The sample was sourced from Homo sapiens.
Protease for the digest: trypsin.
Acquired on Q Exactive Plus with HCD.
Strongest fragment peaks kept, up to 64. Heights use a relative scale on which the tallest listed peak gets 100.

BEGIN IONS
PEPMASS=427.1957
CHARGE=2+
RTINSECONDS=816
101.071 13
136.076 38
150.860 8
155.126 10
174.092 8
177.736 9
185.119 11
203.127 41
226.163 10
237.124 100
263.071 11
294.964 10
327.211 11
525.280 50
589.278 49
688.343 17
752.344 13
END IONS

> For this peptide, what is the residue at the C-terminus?
Lysine (K).

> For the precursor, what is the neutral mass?
M = (m/z − 1.00728) × 2 = 852.377 Da.

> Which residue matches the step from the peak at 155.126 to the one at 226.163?
gap=71.037; residue=alanine (A); residue mass=71.037

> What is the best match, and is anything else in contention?
1. TYDM[+15.9949]TAK[+8.0142] (confident)

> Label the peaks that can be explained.
| m/z | ion |
|---|---|
| 136.076 | imm Y |
| 155.126 | y1 |
| 226.163 | y2 |
| 237.124 | a2 |
| 263.071 | int. DM[+15.9949] |
| 327.211 | y3 |
| 589.278 | y5 |
| 752.344 | y6 |

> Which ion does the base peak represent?
That peak, m/z 237.124, is a2: the first 2 residues (TY), charge 1+, minus CO.

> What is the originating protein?
Intermembrane lipid transfer protein VPS13C (VPS13C, Q709C8), residues 1465 to 1471.

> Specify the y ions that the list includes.
y1, y2, y3, y5 and y6.

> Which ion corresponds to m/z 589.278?
mz=589.278; ion=y5; description=the last 5 residues (DMTAK), charge 1+